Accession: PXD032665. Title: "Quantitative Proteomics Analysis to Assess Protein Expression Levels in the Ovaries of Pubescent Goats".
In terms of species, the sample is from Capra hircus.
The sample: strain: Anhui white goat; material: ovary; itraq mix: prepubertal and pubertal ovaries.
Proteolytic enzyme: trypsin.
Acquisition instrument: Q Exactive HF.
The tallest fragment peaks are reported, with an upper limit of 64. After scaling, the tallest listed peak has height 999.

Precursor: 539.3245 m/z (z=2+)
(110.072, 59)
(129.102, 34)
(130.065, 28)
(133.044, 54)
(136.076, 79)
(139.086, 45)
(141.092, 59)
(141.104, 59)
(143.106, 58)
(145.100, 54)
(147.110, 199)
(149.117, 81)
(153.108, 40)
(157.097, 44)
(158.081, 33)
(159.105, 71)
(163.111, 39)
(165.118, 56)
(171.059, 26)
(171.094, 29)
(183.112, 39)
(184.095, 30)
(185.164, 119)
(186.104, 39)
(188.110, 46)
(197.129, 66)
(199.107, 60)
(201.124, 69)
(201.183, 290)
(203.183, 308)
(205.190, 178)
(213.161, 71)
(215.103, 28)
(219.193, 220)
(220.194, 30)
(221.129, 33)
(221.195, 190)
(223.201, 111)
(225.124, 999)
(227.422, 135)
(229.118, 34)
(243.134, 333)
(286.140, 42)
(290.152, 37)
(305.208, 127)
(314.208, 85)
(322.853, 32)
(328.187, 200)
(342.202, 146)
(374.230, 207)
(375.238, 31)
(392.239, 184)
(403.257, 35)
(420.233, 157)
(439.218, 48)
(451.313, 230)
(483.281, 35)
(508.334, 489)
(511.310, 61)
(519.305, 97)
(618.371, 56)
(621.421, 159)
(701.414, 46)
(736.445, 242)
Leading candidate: (ac)-SLVDLGK(itraq8)
Probability: 95%
Molecular formula: C41[13C]7H84N11[15N]O15; Mass error: -3.7 ppm; Explained intensity: 41%; Backbone bonds with an ion: 5 of 6; Observed mass: 1076.634 Da; Order not shown by the fragments: S1-L2
Ion assignments:
(110.072, 59) = ?
(129.102, 34) = ?
(130.065, 28) = ?
(133.044, 54) = ?
(136.076, 79) = ?
(139.086, 45) = ?
(141.092, 59) = ?
(141.104, 59) = ?
(143.106, 58) = ?
(145.100, 54) = ?
(147.110, 199) = ?
(149.117, 81) = ?
(153.108, 40) = ?
(157.097, 44) = ?
(158.081, 33) = ?
(159.105, 71) = ?
(163.111, 39) = ?
(165.118, 56) = ?
(171.059, 26) = ?
(171.094, 29) = ?
(183.112, 39) = ?
(184.095, 30) = ?
(185.164, 119) = ?
(186.104, 39) = ?
(188.110, 46) = ?
(197.129, 66) = ?
(199.107, 60) = ?
(201.124, 69) = ?
(201.183, 290) = ?
(203.183, 308) = ?
(205.190, 178) = ?
(213.161, 71) = ?
(215.103, 28) = ?
(219.193, 220) = ?
(220.194, 30) = ?
(221.129, 33) = ?
(221.195, 190) = ?
(223.201, 111) = ?
(225.124, 999) = b2-H2O+
(227.422, 135) = ?
(229.118, 34) = ?
(243.134, 333) = b2+
(286.140, 42) = internal-DLG
(290.152, 37) = ?
(305.208, 127) = ?
(314.208, 85) = a3+
(322.853, 32) = ?
(328.187, 200) = internal-LVD
(342.202, 146) = b3+
(374.230, 207) = ?
(375.238, 31) = ?
(392.239, 184) = ?
(403.257, 35) = ?
(420.233, 157) = ?
(439.218, 48) = b4-H2O+
(451.313, 230) = y1+
(483.281, 35) = ?
(508.334, 489) = y2+
(511.310, 61) = ?
(519.305, 97) = ?
(618.371, 56) = ?
(621.421, 159) = y3+
(701.414, 46) = ?
(736.445, 242) = y4+